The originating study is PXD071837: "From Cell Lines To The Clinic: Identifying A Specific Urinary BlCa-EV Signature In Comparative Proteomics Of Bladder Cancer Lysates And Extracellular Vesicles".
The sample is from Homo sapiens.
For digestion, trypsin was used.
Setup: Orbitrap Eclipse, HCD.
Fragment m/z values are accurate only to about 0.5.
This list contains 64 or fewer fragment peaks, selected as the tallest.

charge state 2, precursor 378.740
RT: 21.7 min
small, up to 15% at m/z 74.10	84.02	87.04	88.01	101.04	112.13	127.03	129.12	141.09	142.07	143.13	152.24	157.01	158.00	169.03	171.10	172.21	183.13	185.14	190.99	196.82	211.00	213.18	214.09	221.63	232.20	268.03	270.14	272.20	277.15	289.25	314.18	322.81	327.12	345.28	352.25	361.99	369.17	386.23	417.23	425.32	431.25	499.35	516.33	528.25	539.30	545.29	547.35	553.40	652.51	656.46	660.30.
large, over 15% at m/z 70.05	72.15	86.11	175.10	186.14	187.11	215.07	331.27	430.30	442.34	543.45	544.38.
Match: NVLVVGR - 99%
Chemical formula: C33H61N11O9; Theoretical neutral mass: 755.4654 Da; Matched intensity: 45%; Protein: SH3 domain-binding protein 4 (SH3BP4, Q9P0V3); Taxon: Homo sapiens
Fragment matches:
m/z 175.10: y1
m/z 232.20: y2
m/z 331.27: y3
m/z 430.30: y4
m/z 543.45: y5
m/z 214.09: b2
m/z 314.18: y3-NH3
m/z 186.14: a2
m/z 72.15: V immonium
m/z 86.11: L/I immonium
m/z 431.25: y4 13C
m/z 544.38: y5 13C